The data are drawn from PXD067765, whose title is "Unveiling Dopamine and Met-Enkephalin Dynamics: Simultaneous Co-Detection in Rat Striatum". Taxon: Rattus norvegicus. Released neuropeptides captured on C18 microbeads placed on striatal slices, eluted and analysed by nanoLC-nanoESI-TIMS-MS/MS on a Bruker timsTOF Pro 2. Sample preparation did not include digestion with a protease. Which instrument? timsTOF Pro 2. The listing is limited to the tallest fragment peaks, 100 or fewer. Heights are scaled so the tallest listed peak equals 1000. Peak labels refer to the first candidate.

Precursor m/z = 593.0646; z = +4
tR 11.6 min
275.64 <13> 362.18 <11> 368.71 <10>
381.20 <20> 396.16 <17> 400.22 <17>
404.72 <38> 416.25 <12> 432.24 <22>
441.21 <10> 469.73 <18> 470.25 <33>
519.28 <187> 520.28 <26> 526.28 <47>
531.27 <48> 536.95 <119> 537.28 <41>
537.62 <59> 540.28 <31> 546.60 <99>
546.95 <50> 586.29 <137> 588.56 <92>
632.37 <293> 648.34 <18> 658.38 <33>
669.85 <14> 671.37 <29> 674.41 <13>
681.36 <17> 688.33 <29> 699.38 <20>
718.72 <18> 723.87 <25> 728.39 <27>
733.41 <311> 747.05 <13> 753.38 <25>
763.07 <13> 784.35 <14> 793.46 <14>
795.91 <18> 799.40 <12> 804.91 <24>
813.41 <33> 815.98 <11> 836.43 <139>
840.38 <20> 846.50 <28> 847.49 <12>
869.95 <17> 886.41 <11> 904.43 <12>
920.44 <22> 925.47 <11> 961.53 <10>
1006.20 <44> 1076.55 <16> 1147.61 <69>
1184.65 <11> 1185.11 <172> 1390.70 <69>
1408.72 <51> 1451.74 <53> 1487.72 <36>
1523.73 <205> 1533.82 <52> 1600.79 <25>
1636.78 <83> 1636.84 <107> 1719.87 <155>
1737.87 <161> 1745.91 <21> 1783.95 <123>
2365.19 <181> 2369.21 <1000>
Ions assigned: y4+ (432.24), y5+ +S (519.28), y6+ +L (632.37), y7+ +T (733.41), y8+ +L (846.50), y9+ +D (961.53), y10+ +D (1076.55), y14+ (1533.82), y16+ +LH (1783.95), y19+++ +KRD (728.39), b5+ (586.29), b6+ +L (699.38), b7+ +H (836.43), b9++ +SK (526.28), b12+ +NKD (1408.72), b12+++ (470.25), b13+ +D (1523.73), b14+ +L (1636.84), b15+ +T (1737.87), b20++ (1147.61), b6-H2O+ (681.36), b12-H2O+ (1390.70), b13-H2O++ (753.38), b15-H2O+ (1719.87), a6+ (671.37), parent-H2O++++ (588.56), parent++ (1185.11), parent+ (2369.21), int KRD (400.22), y5+ 13C (520.28), y8+ 13C (847.49)
Suggested sequence: GEKRDLHSKNKDDLTLSRSLG
Est. probability: 0.99
Other contenders: -
Elemental formula: C98H169N33O35; Monoisotopic mass: 2368.2459 Da; Bonds covered: 13 of 20; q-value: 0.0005; Protein: Microtubule-associated protein 2 (Map2, P15146); Precursor neutral mass: 2368.229 Da; Stretches of unproven order: G1-E2, K3-D5, S8-K9, N10-K11, R18-L20